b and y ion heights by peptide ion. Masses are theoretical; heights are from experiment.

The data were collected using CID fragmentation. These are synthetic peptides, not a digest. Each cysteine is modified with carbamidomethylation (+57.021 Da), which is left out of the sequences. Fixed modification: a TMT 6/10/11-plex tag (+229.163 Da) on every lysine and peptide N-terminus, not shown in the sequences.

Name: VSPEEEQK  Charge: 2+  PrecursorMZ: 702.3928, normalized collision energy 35
329.239 / 48.0 [b1], 376.276 / 17.0 [y1], 416.271 / 41.0 [b2], 494.761 / 3.0 [y6++]
504.334 / 31.0 [y2], 538.277 / 13.0 [y7++], 633.377 / 29.0 [y3], 642.366 / 28.0 [b4]
762.419 / 28.0 [y4], 771.409 / 27.0 [b5], 891.462 / 7.0 [y5], 900.451 / 30.0 [b6]
988.515 / 74.0 [y6], 1028.510 / 14.0 [b7], 1075.547 / 100.0 [y7]

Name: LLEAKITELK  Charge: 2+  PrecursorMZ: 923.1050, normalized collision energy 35
343.254 / 37.0 [b1], 376.276 / 74.0 [y1], 456.338 / 34.0 [b2], 489.360 / 100.0 [y2]
507.342 / 11.0 [b5++], 563.884 / 8.0 [b6++], 585.381 / 71.0 [b3], 595.400 / 9.0 [y6++]
614.407 / 10.0 [b7++], 618.402 / 36.0 [y3], 630.918 / 76.0 [y7++], 656.418 / 26.0 [b4]
678.929 / 41.0 [b8++], 695.440 / 20.0 [y8++], 719.450 / 91.0 [y4], 735.471 / 36.0 [b9++]
751.982 / 72.0 [y9++], 832.534 / 68.0 [y5], 1013.676 / 82.0 [b5], 1126.760 / 64.0 [b6]
1189.792 / 43.0 [y6], 1227.808 / 26.0 [b7], 1260.829 / 77.0 [y7], 1356.850 / 91.0 [b8]
1389.872 / 47.0 [y8], 1469.934 / 68.0 [b9], 1502.956 / 49.0 [y9]

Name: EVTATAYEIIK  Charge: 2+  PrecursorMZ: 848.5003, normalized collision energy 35
359.213 / 62.0 [b1], 376.276 / 76.0 [y1], 458.281 / 50.0 [b2], 489.360 / 62.0 [y2]
559.329 / 47.0 [b3], 602.444 / 69.0 [y3], 630.366 / 51.0 [b4], 731.486 / 97.0 [y4]
802.451 / 59.0 [b6], 894.550 / 72.0 [y5], 965.514 / 7.0 [b7], 965.587 / 100.0 [y6]
1066.635 / 66.0 [y7], 1094.557 / 78.0 [b8], 1137.672 / 45.0 [y8], 1207.641 / 64.0 [b9]
1238.719 / 69.0 [y9], 1320.725 / 48.0 [b10], 1337.788 / 41.0 [y10]

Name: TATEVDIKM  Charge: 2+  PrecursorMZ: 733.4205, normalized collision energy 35
331.218 / 10.0 [b1], 402.255 / 10.0 [b2], 503.303 / 8.0 [b3], 507.316 / 19.0 [y2]
568.315 / 2.0 [y8++], 620.400 / 100.0 [y3], 632.345 / 31.0 [b4], 658.895 / 41.0 [b8++]
735.427 / 1.0 [y4], 834.496 / 20.0 [y5], 846.441 / 97.0 [b6], 959.525 / 11.0 [b7]
963.538 / 10.0 [y6], 1064.586 / 16.0 [y7], 1135.623 / 15.0 [y8]

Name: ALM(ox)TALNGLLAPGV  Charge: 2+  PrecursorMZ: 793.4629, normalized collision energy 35
272.160 / 38.0 [y3], 343.198 / 10.0 [y4], 414.291 / 1.0 [b2], 456.282 / 2.0 [y5]
561.327 / 3.0 [b3], 662.374 / 1.0 [b4], 733.412 / 2.0 [b5], 740.430 / 2.0 [y8]
846.496 / 2.0 [b6], 853.514 / 1.0 [y9], 960.539 / 2.0 [b7], 1017.560 / 2.0 [b8]
1025.599 / 5.0 [y11], 1130.644 / 6.0 [b9], 1243.728 / 21.0 [b10], 1314.765 / 100.0 [b11]

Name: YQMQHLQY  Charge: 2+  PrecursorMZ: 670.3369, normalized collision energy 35
310.140 / 4.0 [y2], 423.224 / 2.0 [y3], 459.229 / 40.0 [b5++], 515.771 / 32.0 [b6++]
521.292 / 2.0 [b2], 560.283 / 5.0 [y4], 579.800 / 100.0 [b7++], 652.333 / 4.0 [b3]
780.391 / 17.0 [b4], 917.450 / 16.0 [b5], 1030.534 / 23.0 [b6]

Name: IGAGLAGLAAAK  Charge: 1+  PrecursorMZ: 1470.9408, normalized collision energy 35
447.313 / 7.0 [y2], 471.313 / 5.0 [b3], 518.350 / 13.0 [y3], 528.334 / 15.0 [b4]
589.387 / 17.0 [y4], 641.418 / 23.0 [b5], 702.471 / 8.0 [y5], 712.456 / 34.0 [b6]
759.493 / 30.0 [y6], 769.477 / 41.0 [b7], 830.530 / 20.0 [y7], 882.561 / 61.0 [b8]
943.614 / 5.0 [y8], 953.598 / 87.0 [b9], 1000.635 / 24.0 [y9], 1024.635 / 89.0 [b10]
1071.672 / 9.0 [y10], 1095.672 / 70.0 [b11], 1128.694 / 100.0 [y11]

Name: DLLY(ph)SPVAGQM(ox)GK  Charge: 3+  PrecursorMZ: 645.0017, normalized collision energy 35
290.670 / 5.0 [y3++], 345.197 / 12.0 [b1], 354.699 / 12.0 [y4++], 376.276 / 37.0 [y1]
383.210 / 31.0 [y5++], 418.729 / 100.0 [y6++], 433.297 / 48.0 [y2], 458.281 / 14.0 [b2]
468.263 / 2.0 [y7++], 516.789 / 11.0 [y8++], 560.305 / 11.0 [y9++], 571.365 / 6.0 [b3]
580.333 / 39.0 [y3], 681.820 / 2.0 [y10++], 708.391 / 3.0 [y4], 738.362 / 11.0 [y11++]
765.413 / 13.0 [y5], 814.395 / 15.0 [b4], 836.450 / 10.0 [y6], 901.427 / 10.0 [b5]
1097.548 / 62.0 [b7], 1168.585 / 18.0 [b8], 1225.607 / 4.0 [b9]

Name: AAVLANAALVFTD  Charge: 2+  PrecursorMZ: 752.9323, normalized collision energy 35
301.207 / 5.4 [b1], 372.244 / 5.4 [b2], 382.161 / 40.6 [y3], 471.313 / 13.5 [b3]
481.229 / 10.8 [y4], 584.397 / 16.2 [b4], 594.313 / 48.7 [y5], 655.434 / 8.1 [b5]
665.350 / 35.1 [y6], 736.388 / 54.1 [y7], 769.477 / 5.4 [b6], 840.514 / 16.2 [b7]
911.551 / 18.9 [b8], 921.468 / 5.4 [y9], 1024.635 / 37.8 [b9], 1034.552 / 16.2 [y10]
1123.704 / 100.0 [b10], 1270.772 / 5.4 [b11]

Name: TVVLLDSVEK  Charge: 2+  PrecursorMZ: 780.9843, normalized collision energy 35
331.218 / 17.0 [b1], 376.276 / 24.0 [y1], 430.286 / 32.0 [b2], 505.318 / 22.0 [y2]
529.355 / 48.0 [b3], 604.387 / 9.0 [y3], 642.439 / 48.0 [b4], 691.419 / 100.0 [y4]
755.523 / 32.0 [b5], 806.446 / 42.0 [y5], 870.550 / 84.0 [b6], 919.530 / 43.0 [y6]
957.582 / 12.0 [b7], 1032.614 / 50.0 [y7], 1056.650 / 5.0 [b8], 1131.682 / 34.0 [y8]
1185.693 / 18.0 [b9], 1230.751 / 17.0 [y9]

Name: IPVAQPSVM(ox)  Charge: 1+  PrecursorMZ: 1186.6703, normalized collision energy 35
343.254 / 5.0 [b1], 440.307 / 2.0 [b2], 449.206 / 16.0 [y4], 539.375 / 13.0 [b3]
577.265 / 2.0 [y5], 610.413 / 18.0 [b4], 648.302 / 1.0 [y6], 738.471 / 100.0 [b5]
835.524 / 2.0 [b6], 844.423 / 49.0 [y8], 922.556 / 11.0 [b7], 1021.624 / 58.0 [b8]